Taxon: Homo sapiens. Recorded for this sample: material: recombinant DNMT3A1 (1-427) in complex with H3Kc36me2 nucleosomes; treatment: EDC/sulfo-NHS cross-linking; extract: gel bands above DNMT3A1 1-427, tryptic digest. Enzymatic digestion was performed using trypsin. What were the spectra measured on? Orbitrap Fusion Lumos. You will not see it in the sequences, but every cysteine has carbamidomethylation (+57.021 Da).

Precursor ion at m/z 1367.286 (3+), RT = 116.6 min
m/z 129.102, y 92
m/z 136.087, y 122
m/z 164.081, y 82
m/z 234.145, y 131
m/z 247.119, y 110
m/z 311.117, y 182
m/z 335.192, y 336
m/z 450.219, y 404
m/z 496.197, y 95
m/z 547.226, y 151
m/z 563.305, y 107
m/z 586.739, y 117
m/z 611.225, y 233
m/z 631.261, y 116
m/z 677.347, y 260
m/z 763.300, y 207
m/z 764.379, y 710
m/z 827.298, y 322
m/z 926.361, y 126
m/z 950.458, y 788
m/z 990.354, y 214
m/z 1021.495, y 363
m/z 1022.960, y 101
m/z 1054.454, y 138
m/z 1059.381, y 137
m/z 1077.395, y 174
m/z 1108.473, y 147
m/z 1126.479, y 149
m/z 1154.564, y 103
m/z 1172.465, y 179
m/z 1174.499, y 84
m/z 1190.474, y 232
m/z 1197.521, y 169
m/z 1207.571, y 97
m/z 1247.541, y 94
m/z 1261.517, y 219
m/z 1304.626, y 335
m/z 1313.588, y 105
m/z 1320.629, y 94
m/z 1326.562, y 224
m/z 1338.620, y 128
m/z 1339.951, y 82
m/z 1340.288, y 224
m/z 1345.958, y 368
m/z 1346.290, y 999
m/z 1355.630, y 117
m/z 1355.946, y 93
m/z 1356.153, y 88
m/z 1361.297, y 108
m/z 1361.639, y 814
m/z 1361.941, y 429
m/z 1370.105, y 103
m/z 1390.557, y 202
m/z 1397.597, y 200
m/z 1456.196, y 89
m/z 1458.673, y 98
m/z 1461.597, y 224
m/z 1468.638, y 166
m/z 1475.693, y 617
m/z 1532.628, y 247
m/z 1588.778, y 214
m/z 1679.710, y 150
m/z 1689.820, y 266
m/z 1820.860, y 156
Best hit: unidentified